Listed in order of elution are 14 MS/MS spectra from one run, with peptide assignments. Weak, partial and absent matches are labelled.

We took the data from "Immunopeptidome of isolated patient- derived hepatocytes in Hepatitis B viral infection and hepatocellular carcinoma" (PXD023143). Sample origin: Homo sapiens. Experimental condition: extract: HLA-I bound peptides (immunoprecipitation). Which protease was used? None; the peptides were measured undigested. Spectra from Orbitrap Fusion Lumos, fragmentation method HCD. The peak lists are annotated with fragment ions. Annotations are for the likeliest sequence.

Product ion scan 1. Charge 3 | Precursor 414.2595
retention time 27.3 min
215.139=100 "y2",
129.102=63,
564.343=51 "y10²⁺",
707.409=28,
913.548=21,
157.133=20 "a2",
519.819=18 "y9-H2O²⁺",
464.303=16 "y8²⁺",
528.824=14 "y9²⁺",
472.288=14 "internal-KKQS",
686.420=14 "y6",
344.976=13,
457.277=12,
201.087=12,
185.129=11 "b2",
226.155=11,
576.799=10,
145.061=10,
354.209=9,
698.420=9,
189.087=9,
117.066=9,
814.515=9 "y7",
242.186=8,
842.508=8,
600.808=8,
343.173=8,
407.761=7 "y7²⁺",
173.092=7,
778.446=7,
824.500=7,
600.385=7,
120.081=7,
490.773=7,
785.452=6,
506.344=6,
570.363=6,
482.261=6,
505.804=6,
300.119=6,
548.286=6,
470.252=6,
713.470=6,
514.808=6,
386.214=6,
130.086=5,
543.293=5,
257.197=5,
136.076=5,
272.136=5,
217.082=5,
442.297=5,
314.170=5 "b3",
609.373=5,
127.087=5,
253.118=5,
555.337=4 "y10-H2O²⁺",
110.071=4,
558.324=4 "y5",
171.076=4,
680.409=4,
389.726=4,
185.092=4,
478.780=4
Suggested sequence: IAELKKQSKPV
Confidence: 99%
Theoretical neutral mass: 1239.7551 Da
Observed mass: 1239.757 Da
Residues the ladder does not order: Q7-K9, P10-V11

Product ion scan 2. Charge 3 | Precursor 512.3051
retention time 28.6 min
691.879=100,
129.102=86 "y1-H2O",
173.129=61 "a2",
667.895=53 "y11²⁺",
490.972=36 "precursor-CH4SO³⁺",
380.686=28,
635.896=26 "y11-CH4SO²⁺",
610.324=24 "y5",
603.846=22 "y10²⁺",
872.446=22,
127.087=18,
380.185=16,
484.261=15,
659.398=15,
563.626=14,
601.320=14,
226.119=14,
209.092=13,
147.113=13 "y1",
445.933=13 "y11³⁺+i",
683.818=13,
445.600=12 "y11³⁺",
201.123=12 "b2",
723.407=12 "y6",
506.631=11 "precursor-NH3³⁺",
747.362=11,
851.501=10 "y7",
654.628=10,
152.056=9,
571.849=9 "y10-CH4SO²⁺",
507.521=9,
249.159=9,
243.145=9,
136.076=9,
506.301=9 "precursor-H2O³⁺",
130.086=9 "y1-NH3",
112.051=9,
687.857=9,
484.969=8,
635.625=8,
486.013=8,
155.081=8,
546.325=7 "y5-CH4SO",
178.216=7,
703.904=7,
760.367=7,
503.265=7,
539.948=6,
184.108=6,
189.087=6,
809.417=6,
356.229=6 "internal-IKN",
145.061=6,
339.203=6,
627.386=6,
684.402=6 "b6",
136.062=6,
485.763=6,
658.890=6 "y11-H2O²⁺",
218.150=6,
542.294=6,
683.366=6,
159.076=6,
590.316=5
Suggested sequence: SIKNIQKITKSM[+15.9949]K
Confidence: 99%
Theoretical neutral mass: 1533.8912 Da
Observed mass: 1533.893 Da
Residues the ladder does not order: S1-I2, N4-Q6, T9-M12

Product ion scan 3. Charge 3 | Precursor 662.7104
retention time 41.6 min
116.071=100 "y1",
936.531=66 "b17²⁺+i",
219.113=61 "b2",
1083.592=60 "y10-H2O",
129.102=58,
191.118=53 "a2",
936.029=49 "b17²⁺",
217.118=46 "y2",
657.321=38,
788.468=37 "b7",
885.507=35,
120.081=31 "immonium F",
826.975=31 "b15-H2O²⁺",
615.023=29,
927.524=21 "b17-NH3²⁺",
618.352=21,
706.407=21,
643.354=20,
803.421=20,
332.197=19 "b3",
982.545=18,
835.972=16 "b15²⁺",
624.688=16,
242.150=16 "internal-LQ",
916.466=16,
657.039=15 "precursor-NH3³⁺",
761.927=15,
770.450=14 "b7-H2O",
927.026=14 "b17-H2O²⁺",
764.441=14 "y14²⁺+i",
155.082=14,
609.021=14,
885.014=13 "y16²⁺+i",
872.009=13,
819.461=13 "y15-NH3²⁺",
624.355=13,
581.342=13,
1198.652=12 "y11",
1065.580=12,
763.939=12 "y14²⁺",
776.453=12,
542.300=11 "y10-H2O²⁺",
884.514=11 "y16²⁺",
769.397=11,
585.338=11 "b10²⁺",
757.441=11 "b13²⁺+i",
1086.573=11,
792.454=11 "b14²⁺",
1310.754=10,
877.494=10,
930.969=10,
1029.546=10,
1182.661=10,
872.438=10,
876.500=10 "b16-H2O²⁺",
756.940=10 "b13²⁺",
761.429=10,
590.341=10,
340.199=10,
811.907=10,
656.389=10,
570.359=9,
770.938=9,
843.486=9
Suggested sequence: AFLQTKVPQRSQKASVTP
Confidence: 99%
Theoretical neutral mass: 1985.1058 Da
Observed mass: 1985.109 Da
Residues the ladder does not order: A1-F2, T5-V7, P8-R10, S11-K13

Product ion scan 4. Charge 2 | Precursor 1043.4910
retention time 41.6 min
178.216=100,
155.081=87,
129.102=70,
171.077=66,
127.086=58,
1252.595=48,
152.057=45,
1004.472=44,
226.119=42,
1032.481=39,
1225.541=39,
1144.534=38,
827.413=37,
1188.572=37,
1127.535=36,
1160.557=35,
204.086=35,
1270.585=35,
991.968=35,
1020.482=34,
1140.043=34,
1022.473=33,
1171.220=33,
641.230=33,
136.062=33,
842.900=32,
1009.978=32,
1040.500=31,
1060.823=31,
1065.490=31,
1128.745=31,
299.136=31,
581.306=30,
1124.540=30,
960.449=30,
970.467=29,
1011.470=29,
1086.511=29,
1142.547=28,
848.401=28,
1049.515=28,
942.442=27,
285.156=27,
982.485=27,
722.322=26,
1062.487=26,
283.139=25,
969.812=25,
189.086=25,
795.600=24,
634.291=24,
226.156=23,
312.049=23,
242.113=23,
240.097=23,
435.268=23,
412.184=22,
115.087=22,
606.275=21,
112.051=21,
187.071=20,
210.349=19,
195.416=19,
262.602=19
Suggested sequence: unknown
Observed mass: 2084.967 Da

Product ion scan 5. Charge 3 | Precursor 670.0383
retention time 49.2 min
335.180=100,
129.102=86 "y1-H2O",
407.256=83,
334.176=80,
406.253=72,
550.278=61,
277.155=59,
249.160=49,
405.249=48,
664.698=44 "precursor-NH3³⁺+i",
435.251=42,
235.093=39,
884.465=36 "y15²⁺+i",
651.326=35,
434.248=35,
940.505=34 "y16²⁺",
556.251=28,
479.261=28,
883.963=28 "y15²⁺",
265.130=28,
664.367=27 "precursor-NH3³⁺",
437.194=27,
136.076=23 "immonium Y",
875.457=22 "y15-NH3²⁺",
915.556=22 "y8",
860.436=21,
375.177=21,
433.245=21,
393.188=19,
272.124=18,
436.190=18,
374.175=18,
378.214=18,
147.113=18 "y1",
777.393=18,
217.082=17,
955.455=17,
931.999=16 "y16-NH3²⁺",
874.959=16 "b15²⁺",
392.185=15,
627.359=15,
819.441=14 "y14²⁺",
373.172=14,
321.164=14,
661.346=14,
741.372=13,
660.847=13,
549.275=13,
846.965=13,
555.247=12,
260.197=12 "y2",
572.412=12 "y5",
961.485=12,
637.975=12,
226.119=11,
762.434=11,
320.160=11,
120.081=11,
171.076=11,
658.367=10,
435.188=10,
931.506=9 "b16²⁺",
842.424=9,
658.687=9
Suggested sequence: KLEDTYTNKDLDKALLK
Confidence: 99%
Theoretical neutral mass: 2007.0888 Da
Observed mass: 2007.093 Da
Residues the ladder does not order: D4-K9, D10-D12, K13-L15

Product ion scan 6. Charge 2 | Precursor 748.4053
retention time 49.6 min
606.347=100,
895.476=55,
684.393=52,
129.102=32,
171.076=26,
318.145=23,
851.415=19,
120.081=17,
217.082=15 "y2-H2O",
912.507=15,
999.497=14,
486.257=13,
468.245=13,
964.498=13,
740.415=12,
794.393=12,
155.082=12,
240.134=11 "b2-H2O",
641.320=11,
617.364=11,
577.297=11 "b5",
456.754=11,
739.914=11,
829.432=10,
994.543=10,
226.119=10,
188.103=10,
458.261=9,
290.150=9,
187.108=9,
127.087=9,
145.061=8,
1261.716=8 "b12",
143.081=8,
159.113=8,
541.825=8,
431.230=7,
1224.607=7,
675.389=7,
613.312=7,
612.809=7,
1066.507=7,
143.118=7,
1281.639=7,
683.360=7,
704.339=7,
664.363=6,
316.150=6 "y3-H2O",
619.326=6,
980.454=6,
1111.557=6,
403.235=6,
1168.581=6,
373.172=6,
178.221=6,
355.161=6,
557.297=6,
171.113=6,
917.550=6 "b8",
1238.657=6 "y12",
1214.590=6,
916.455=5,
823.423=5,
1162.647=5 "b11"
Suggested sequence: KEYGVKVLGTSVES
Confidence: 90%
Theoretical neutral mass: 1494.7930 Da
Observed mass: 1494.796 Da
Residues the ladder does not order: K1-E2, Y3-V5, K6-L8, G9-S11, E13-S14

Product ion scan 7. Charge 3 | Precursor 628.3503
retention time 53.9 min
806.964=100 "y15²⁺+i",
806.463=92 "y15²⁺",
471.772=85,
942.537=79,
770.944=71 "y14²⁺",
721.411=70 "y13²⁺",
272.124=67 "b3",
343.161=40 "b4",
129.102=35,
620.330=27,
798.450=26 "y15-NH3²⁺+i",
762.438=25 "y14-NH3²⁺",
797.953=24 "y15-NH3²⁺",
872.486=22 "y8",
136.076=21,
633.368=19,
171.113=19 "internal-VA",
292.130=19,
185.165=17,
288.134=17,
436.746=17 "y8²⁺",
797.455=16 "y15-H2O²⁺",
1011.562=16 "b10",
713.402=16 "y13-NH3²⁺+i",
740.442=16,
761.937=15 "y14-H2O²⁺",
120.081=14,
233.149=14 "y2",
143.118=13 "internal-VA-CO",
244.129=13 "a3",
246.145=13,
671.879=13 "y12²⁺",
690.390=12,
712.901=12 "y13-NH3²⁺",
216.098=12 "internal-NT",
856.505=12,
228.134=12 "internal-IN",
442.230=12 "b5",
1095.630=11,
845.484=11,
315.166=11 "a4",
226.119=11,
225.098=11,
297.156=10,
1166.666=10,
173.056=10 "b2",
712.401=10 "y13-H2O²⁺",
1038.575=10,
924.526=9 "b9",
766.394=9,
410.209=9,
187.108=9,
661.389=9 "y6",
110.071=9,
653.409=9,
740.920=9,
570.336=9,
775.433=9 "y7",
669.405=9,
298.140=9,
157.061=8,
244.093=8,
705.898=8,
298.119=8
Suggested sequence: GDVAVVRINSPNSKVNTL
Confidence: 99%
Theoretical neutral mass: 1882.0272 Da
Observed mass: 1882.029 Da
Residues the ladder does not order: G1-D2, R7-N9, S13-N16, T17-L18

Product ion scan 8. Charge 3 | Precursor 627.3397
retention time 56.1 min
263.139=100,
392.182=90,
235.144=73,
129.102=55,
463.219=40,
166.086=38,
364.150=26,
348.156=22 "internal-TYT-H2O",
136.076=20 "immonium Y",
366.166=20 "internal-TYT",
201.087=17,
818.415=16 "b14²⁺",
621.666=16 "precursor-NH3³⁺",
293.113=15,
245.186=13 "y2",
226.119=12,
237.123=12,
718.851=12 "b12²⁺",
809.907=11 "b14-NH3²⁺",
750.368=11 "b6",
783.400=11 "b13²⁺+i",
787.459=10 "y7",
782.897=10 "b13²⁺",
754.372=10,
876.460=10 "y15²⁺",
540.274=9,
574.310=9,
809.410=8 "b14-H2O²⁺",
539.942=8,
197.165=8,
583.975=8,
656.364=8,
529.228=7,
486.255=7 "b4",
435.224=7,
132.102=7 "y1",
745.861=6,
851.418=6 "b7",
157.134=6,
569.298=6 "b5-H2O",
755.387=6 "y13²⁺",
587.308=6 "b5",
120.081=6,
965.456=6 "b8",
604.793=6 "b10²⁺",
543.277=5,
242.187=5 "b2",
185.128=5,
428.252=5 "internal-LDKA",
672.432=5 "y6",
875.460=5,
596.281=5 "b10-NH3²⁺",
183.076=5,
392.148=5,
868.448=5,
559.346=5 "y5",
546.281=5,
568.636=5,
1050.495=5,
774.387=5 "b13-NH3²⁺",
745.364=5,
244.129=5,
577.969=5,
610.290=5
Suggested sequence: KLEDTYTNKDLDKALL
Confidence: 99%
Theoretical neutral mass: 1878.9939 Da
Observed mass: 1878.997 Da
Residues the ladder does not order: none

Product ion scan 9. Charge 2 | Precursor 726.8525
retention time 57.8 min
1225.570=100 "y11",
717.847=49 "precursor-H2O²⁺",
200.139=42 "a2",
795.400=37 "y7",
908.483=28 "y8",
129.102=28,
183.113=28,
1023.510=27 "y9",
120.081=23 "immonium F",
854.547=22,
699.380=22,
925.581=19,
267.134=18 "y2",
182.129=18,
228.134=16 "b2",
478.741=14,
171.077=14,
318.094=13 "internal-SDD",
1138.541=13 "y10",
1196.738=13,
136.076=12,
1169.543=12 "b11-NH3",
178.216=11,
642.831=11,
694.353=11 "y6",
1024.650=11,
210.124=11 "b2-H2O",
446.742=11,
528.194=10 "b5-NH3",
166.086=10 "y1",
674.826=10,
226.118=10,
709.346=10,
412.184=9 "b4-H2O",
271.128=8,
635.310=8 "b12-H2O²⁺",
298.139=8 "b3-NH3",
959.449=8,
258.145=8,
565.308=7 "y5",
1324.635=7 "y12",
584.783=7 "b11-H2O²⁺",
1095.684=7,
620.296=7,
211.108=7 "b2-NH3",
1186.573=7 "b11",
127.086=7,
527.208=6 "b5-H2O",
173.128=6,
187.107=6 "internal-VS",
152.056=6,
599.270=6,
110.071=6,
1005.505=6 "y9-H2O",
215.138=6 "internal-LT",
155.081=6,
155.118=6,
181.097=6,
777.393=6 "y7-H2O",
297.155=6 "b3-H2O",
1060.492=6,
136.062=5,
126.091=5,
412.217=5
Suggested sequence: QVSDDLTERAATF
Confidence: 99%
Theoretical neutral mass: 1451.6892 Da
Observed mass: 1451.690 Da
Residues the ladder does not order: R9-A11

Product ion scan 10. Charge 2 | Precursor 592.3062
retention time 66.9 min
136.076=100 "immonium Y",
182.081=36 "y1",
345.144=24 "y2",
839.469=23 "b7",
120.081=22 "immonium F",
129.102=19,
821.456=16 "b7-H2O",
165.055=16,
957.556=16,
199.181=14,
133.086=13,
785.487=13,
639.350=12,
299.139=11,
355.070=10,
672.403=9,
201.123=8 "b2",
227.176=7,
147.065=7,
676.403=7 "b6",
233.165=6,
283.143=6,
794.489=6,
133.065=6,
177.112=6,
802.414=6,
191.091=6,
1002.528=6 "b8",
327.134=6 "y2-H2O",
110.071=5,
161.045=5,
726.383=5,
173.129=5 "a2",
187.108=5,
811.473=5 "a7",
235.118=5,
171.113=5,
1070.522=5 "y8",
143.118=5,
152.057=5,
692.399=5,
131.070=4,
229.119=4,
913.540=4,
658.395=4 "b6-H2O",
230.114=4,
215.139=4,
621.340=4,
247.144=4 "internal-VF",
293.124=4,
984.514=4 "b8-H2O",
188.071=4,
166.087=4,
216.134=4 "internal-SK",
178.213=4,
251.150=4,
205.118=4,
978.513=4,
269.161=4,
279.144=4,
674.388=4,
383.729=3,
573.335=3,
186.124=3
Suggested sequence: LSKTVFYYY
Confidence: 99%
Theoretical neutral mass: 1182.5961 Da
Observed mass: 1182.598 Da
Residues the ladder does not order: K3-F6

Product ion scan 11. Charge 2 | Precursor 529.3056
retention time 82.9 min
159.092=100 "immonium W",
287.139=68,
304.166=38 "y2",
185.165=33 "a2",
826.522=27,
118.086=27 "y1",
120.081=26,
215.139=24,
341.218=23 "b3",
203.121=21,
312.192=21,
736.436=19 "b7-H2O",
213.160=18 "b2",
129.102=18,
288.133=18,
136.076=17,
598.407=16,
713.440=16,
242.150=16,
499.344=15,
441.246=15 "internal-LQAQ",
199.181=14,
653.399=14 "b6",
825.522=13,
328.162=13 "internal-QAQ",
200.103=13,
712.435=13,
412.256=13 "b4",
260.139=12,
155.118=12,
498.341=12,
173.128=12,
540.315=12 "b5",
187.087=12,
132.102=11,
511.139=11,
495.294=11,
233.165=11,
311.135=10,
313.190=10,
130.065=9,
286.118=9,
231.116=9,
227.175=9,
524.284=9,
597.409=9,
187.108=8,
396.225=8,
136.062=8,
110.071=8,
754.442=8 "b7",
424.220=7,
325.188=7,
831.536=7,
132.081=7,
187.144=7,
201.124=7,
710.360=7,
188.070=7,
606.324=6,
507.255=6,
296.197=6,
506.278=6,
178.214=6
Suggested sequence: VLQAQLTWV
Confidence: 99%
Theoretical neutral mass: 1056.5968 Da
Observed mass: 1056.597 Da
Residues the ladder does not order: V1-L2
Likely co-fragmented peptide: VMLDVPIRL/2 at m/z 528.32, with 132.10 -> y1, 231.12 -> b2, 498.34 -> y4, 597.41 -> y5, 712.44 -> y6, 825.52 -> y7

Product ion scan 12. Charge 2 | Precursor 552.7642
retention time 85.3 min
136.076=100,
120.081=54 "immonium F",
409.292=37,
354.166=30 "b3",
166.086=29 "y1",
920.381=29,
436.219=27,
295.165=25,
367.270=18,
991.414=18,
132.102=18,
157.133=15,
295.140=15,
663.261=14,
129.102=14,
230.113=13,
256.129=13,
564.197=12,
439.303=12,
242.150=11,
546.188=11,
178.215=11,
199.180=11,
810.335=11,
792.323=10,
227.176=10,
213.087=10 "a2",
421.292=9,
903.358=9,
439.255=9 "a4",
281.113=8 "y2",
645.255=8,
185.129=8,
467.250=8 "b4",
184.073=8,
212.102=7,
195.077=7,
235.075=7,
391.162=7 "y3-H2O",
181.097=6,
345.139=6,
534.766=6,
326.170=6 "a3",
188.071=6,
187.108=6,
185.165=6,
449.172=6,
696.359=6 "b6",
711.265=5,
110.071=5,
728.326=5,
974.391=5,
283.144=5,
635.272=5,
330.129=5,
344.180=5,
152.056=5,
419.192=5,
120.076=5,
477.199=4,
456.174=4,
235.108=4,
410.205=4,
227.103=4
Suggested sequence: [-17.0265]-QELLQTQDF
Confidence: 99%
Theoretical neutral mass: 1103.5135 Da
Observed mass: 1103.514 Da
Residues the ladder does not order: Q1-L3, Q5-T6

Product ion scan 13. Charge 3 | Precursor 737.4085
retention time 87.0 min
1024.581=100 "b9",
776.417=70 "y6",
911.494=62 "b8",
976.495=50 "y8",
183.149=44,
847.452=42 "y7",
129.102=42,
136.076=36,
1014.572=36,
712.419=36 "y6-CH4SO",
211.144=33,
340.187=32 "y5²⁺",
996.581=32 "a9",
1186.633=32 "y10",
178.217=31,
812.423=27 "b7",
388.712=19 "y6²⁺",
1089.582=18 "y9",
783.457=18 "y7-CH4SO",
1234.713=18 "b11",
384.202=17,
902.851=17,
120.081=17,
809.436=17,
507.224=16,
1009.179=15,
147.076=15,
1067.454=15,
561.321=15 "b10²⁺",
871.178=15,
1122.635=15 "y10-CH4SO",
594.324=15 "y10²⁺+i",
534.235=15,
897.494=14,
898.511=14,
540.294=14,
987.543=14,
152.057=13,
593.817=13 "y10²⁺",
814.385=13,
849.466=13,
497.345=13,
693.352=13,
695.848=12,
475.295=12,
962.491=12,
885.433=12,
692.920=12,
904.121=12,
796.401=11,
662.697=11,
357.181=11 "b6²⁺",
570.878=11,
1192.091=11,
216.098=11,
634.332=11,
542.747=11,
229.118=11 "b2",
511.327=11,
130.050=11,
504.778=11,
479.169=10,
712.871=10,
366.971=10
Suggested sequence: LDVDNRVVLPIEAPIRM[+15.9949]MI
Confidence: 55%
Could also be: LDVDNRVVLPIEAPIRMM[+15.9949]I 45%
The fragments leave the site open.
Observed mass: 2209.204 Da

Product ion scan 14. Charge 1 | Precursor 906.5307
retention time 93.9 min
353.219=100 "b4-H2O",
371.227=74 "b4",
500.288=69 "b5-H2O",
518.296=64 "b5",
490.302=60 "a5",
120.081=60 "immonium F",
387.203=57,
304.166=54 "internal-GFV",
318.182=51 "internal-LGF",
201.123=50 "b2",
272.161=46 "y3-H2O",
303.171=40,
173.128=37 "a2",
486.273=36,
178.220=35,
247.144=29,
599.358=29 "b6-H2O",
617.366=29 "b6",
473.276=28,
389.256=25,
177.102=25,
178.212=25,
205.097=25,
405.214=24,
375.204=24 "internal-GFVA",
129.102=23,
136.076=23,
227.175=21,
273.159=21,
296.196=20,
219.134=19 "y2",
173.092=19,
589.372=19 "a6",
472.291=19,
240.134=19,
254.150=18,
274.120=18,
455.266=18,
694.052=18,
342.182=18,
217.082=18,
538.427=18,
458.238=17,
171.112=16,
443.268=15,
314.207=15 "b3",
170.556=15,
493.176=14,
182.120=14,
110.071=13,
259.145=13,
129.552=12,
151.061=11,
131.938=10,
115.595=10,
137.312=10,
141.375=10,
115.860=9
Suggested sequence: SLLGFVATV
Confidence: 99%
Theoretical neutral mass: 905.5222 Da
Observed mass: 905.523 Da
Residues the ladder does not order: S1-L2, T8-V9